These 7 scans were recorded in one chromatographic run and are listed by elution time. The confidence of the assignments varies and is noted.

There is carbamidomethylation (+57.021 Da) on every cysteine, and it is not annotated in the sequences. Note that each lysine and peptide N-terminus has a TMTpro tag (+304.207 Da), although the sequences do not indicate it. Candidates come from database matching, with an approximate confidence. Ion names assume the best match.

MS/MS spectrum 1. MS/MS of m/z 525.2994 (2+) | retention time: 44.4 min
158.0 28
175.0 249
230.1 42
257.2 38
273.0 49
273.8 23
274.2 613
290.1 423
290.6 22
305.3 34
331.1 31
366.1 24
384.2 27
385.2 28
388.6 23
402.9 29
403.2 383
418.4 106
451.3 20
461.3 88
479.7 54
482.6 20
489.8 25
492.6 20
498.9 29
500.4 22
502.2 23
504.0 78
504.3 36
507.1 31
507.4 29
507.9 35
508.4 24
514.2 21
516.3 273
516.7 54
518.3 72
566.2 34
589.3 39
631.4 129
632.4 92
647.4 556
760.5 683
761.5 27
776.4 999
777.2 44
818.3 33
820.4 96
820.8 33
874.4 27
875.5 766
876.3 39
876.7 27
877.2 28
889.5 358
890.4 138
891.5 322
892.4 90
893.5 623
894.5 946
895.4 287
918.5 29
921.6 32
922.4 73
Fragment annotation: 175.0 = y1; 274.2 = y2; 403.2 = y3; 518.3 = y4; 418.4 = b1; 647.4 = b4; 776.4 = b5; 875.5 = b6; 257.2 = y2-NH3; 385.2 = y3-H2O; 504.3 = a3; 516.3 = parent-H2O²⁺; 777.2 = b5 13C; 876.3 = b6 13C
Assignment: LGGDEVR
ID confidence: 75%
Precursor neutral mass: 1048.584 Da

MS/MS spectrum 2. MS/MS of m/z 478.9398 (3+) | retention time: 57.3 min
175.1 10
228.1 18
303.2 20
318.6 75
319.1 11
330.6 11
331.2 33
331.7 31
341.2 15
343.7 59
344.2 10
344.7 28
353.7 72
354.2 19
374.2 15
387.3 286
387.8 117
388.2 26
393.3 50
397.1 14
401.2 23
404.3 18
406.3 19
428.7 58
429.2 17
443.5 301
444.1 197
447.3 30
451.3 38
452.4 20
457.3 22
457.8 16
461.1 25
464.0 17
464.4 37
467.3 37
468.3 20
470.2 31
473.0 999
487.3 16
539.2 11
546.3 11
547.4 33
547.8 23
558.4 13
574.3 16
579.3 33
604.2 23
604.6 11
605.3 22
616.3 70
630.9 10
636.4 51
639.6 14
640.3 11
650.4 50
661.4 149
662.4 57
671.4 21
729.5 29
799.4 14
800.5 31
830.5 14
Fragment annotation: 616.3 = y5; 729.5 = y6; 473.0 = parent-H2O³⁺
Assignment: YHTIEQALR
ID confidence: 90%
Precursor neutral mass: 1433.798 Da
Order not fixed by the main ion series: Y1-T3, E5-R9

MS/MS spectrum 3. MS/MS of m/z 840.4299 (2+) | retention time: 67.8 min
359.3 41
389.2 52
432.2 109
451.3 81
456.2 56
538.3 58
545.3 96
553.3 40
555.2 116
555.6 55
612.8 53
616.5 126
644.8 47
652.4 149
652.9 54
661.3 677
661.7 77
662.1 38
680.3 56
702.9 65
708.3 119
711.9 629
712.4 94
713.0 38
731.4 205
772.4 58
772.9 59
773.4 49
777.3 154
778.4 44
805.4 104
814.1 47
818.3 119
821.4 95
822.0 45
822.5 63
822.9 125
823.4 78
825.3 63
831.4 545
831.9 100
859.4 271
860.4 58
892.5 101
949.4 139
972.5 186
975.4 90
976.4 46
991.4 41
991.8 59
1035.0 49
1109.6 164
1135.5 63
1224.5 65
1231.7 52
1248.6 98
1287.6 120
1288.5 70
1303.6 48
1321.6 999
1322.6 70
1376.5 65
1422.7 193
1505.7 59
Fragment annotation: -
Assignment: unassigned
Precursor neutral mass: 1678.845 Da

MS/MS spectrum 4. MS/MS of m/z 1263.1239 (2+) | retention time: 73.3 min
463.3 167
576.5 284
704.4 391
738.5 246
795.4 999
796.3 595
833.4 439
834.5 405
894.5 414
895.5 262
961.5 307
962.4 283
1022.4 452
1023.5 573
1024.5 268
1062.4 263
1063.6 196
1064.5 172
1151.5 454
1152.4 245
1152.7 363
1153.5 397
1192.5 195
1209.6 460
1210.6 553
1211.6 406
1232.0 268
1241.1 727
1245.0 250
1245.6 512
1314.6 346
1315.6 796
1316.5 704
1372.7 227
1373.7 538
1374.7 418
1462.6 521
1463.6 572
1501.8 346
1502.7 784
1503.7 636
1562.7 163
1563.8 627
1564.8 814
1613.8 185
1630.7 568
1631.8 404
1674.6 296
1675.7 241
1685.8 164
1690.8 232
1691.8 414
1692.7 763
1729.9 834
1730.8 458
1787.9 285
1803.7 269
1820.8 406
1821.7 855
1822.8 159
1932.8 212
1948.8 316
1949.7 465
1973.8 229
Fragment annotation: -
Assignment: unknown
Precursor neutral mass: 2524.233 Da

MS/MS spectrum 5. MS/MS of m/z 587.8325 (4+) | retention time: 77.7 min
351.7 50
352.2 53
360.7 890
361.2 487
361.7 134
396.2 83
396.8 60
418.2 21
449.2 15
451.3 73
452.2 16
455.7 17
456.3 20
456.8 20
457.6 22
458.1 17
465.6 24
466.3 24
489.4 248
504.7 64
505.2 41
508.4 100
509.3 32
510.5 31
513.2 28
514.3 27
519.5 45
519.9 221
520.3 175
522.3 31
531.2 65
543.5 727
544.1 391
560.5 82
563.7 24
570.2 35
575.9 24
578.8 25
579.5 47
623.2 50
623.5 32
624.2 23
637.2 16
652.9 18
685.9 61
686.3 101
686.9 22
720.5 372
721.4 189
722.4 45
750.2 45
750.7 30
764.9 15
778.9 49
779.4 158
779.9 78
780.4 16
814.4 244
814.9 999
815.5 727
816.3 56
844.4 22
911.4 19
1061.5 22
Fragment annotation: -
Assignment: unassigned
Precursor neutral mass: 2347.301 Da

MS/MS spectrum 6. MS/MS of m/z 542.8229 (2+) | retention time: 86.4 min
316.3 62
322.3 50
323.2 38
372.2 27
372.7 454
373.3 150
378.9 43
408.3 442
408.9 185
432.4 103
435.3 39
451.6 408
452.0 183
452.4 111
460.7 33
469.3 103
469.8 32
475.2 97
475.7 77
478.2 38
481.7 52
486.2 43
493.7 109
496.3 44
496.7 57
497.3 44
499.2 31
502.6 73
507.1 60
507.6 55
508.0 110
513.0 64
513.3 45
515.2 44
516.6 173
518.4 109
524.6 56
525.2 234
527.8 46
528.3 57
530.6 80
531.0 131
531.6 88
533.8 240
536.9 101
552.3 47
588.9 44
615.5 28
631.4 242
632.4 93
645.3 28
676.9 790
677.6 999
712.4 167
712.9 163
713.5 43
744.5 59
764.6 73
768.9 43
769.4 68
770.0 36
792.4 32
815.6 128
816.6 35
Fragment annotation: -
Assignment: unidentified
Precursor neutral mass: 1083.631 Da

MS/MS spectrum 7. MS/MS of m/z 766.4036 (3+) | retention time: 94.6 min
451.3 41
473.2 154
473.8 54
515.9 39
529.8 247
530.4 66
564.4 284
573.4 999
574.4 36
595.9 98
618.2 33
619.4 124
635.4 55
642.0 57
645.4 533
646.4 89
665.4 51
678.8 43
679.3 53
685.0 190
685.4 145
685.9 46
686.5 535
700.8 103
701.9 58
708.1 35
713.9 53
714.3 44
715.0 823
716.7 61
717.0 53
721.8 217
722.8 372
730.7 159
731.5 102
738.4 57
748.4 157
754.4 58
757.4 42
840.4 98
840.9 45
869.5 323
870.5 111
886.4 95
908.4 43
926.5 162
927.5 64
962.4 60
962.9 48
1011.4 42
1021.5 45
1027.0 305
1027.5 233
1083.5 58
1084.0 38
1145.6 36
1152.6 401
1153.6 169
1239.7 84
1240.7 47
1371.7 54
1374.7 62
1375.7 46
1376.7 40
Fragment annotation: -
Assignment: none found
Precursor neutral mass: 2296.189 Da

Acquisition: The analysed material came from Streptomyces formicae. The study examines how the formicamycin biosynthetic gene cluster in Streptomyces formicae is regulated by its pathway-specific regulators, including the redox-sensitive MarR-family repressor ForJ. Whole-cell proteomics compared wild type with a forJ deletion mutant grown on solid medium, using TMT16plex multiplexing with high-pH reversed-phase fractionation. Recorded for this sample: material: whole-cell biomass; medium: SFM agar; time: 5 days growth. Digest: trypsin. Run on Orbitrap Eclipse, fragmented with CID. Fragments were measured at unit resolution, so match them within 0.5 m/z.